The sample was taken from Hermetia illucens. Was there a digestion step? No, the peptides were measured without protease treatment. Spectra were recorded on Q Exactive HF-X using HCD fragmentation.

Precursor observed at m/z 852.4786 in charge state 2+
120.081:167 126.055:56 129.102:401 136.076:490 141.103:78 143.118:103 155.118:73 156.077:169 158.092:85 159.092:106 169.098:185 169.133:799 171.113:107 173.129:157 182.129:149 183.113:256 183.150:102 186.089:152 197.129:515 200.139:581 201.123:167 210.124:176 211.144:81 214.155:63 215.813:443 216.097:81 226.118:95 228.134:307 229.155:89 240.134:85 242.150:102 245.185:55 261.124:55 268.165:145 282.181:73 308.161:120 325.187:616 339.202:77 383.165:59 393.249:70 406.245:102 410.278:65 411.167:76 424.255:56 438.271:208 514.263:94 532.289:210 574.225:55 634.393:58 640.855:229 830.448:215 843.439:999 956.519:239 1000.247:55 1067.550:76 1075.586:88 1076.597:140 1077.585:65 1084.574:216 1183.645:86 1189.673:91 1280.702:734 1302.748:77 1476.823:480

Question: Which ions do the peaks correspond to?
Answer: 136.076 (Y immonium); 169.133 (internal VP-CO); 183.150 (internal IP-CO); 197.129 (internal VP); 200.139 (a2); 210.124 (b2-H2O); 211.144 (internal IP); 214.155 (internal QI-CO); 228.134 (b2); 242.150 (internal QI); 261.124 (y2-H2O); 308.161 (b3-NH3); 325.187 (b3); 339.202 (internal QIP); 393.249 (internal VPVP); 406.245 (b4-H2O); 424.255 (b4); 438.271 (internal PVQI); 532.289 (y4); 634.393 (internal PVPVQI); 640.855 (y11(2+)); 843.439 (y7); 956.519 (y8); 1067.550 (y9-NH3); 1084.574 (y9); 1183.645 (y10); 1280.702 (y11); 1476.823 (y13)

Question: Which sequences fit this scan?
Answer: QVPVPVQIPVDRPYP (99%)

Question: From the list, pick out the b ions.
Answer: b2, b3 and b4.